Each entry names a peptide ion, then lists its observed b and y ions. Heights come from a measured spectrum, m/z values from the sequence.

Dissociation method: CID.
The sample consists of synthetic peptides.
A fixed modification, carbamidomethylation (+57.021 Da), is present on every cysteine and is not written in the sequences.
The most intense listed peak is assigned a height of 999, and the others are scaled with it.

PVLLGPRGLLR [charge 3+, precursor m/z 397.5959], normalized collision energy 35
175.119 5 y1
197.128 77 b2
288.203 1 y2
310.213 32 b3
356.235 10 y6²⁺
367.240 2 b7²⁺
384.746 94 y7²⁺
401.287 1 y3
423.297 8 b4
441.288 94 y8²⁺
452.292 3 b9²⁺
458.309 3 y4
480.318 4 b5
497.830 999 y9²⁺
508.834 2 b10²⁺
547.364 315 y10²⁺
614.410 1 y5
733.472 1 b7
768.484 1 y7
790.493 1 b8
903.577 1 b9

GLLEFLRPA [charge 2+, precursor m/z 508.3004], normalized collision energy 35
171.113 17 b2
187.108 450 y2
228.650 1 y4²⁺
284.197 60 b3
302.184 1 y5²⁺
343.209 261 y3
413.239 100 b4
415.250 143 b7²⁺
423.248 207 y7²⁺
456.293 170 y4
463.777 21 b8²⁺
479.790 3 y8²⁺
560.308 110 b5
603.361 221 y5
673.392 211 b6
732.404 151 y6
829.493 999 b7
845.488 42 y7

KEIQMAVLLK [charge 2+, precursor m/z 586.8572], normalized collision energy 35
258.145 75 b2
260.197 220 y2
272.197 1 y5²⁺
351.186 56 b6²⁺
371.229 122 b3
373.281 229 y3
400.720 40 b7²⁺
401.746 8 y7²⁺
457.262 29 b8²⁺
458.288 30 y8²⁺
472.349 134 y4
499.287 33 b4
513.804 24 b9²⁺
522.810 15 y9²⁺
543.386 259 y5
630.328 54 b5
674.427 345 y6
701.365 97 b6
800.433 326 b7
802.486 430 y7
913.518 529 b8
915.570 905 y8
1026.602 503 b9
1044.612 999 y9

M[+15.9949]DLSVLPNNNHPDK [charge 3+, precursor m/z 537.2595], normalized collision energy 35
180.100 2 y3²⁺
248.629 7 y4²⁺
262.140 8 y2
263.070 226 b2
305.651 3 y5²⁺
359.193 143 y3
362.672 17 y6²⁺
376.154 418 b3
419.694 8 y7²⁺
463.186 57 b4
468.220 891 y8²⁺
496.251 19 y4
524.762 542 y9²⁺
562.254 44 b5
574.296 375 y10²⁺
610.294 26 y5
617.812 999 y11²⁺
626.293 36 b11²⁺
674.354 683 y12²⁺
674.819 683 b12²⁺
675.338 172 b6
724.337 39 y6
731.868 218 y13²⁺
732.333 218 b13²⁺
772.391 4 b7
838.380 29 y7
886.434 3 b8
935.433 205 y8
1000.477 1 b9
1048.517 11 y9

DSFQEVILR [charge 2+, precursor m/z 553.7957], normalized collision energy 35
175.119 200 y1
203.066 57 b2
288.203 617 y2
315.203 4 y5²⁺
350.135 96 b3
379.232 66 y6²⁺
401.287 803 y3
452.766 999 y7²⁺
478.193 165 b4
496.282 48 y8²⁺
500.355 464 y4
607.236 255 b5
629.398 720 y5
706.304 387 b6
757.457 555 y6
819.388 348 b7
904.525 131 y7
932.472 227 b8

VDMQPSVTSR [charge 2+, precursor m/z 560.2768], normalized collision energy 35
175.119 4 y1
215.103 22 b2
262.151 13 y2
275.153 1 y5²⁺
323.680 3 y6²⁺
346.143 59 b3
363.199 116 y3
387.709 15 y7²⁺
453.229 192 y8²⁺
462.267 11 y4
474.202 352 b4
510.743 14 y9²⁺
549.299 20 y5
571.254 5 b5
646.352 999 y6
658.286 5 b6
757.355 45 b7
774.410 99 y7
858.403 10 b8
905.451 49 y8
945.435 4 b9
1020.478 15 y9

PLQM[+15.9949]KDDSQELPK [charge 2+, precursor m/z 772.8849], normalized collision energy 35
244.166 601 y2
339.203 306 b3
351.195 26 y6²⁺
357.250 176 y3
365.184 40 b6²⁺
408.709 7 y7²⁺
422.697 200 b7²⁺
466.213 129 b8²⁺
466.222 129 y8²⁺
486.238 149 b4
486.292 149 y4
530.242 51 b9²⁺
530.269 51 y9²⁺
594.764 216 b10²⁺
603.787 72 y10²⁺
614.333 214 b5
614.351 214 y5
651.306 180 b11²⁺
667.816 196 y11²⁺
701.383 648 y6
724.359 268 y12²⁺
729.360 442 b6
816.410 327 y7
844.387 427 b7
931.419 740 b8
931.437 740 y8
1059.478 409 b9
1059.532 409 y9
1188.520 259 b10
1206.567 213 y10
1301.604 999 b11
1334.626 24 y11

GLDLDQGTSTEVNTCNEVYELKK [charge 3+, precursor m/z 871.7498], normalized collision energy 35
259.171 2 y4²⁺
275.208 4 y2
286.140 77 b3
340.703 2 y5²⁺
388.292 17 y3
390.237 5 y6²⁺
399.224 68 b4
514.251 79 b5
517.334 21 y4
591.795 19 y9²⁺
642.309 142 b6
642.319 142 y10²⁺
680.398 40 y5
699.331 171 b7
699.340 171 y11²⁺
748.874 111 y12²⁺
779.466 56 y6
800.378 62 b8
813.396 58 y13²⁺
887.411 9 b9
907.435 253 y15²⁺
908.509 88 y7
957.959 238 y16²⁺
986.470 986 y17²⁺
988.458 37 b10
1022.552 14 y8
1050.499 511 y18²⁺
1108.013 999 y19²⁺
1117.501 32 b11
1164.555 274 y20²⁺
1182.582 17 y9
1216.569 27 b12
1222.068 442 y21²⁺
1234.068 4 b22²⁺
1283.630 9 y10
1330.612 14 b13
1397.673 8 y11
1431.660 7 b14
1496.741 3 y12

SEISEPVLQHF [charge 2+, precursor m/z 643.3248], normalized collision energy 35
217.082 126 b2
303.145 47 y2
322.182 2 y5²⁺
330.166 172 b3
417.198 77 b4
431.204 48 y3
435.229 13 y7²⁺
535.287 348 y9²⁺
544.288 118 y4
546.241 264 b5
560.785 147 b10²⁺
643.293 2 b6
643.356 2 y5
740.409 999 y6
742.362 65 b7
855.446 44 b8
869.452 148 y7
956.484 400 y8
983.504 36 b9
1069.568 133 y9
1120.563 20 b10

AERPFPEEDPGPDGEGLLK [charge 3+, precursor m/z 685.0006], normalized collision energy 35
201.087 1 b2
227.624 4 b4²⁺
260.197 12 y2
301.158 2 b5²⁺
349.685 5 b6²⁺
357.188 44 b3
366.200 1 y7²⁺
373.281 3 y3
414.727 96 y8²⁺
430.302 19 y4
443.237 10 y9²⁺
454.241 5 b4
478.727 47 b8²⁺
491.764 999 y10²⁺
536.241 227 b9²⁺
549.277 140 y11²⁺
559.345 5 y5
584.767 92 b10²⁺
601.309 100 b5
613.278 169 b11²⁺
613.799 169 y12²⁺
616.366 40 y6
661.804 14 b12²⁺
678.320 1 y13²⁺
698.362 9 b6
719.318 12 b13²⁺
726.846 58 y14²⁺
731.393 16 y7
800.380 13 y15²⁺
812.350 20 b15²⁺
827.405 50 b7
828.446 158 y8
840.860 9 b16²⁺
848.907 58 y16²⁺
885.468 79 y9
897.402 34 b17²⁺
926.957 4 y17²⁺
956.447 66 b8
982.520 180 y10
1071.474 383 b9
1097.547 31 y11
1168.527 7 b10
1225.548 26 b11
1226.590 19 y12
1355.633 1 y13

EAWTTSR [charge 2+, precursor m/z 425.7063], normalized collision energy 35
175.119 61 y1
201.087 66 b2
232.627 3 y4²⁺
262.151 467 y2
325.666 582 y5²⁺
361.185 11 y6²⁺
363.199 999 y3
387.166 68 b3
464.246 908 y4
488.214 27 b4
589.262 10 b5
650.326 263 y5
676.294 24 b6
721.363 8 y6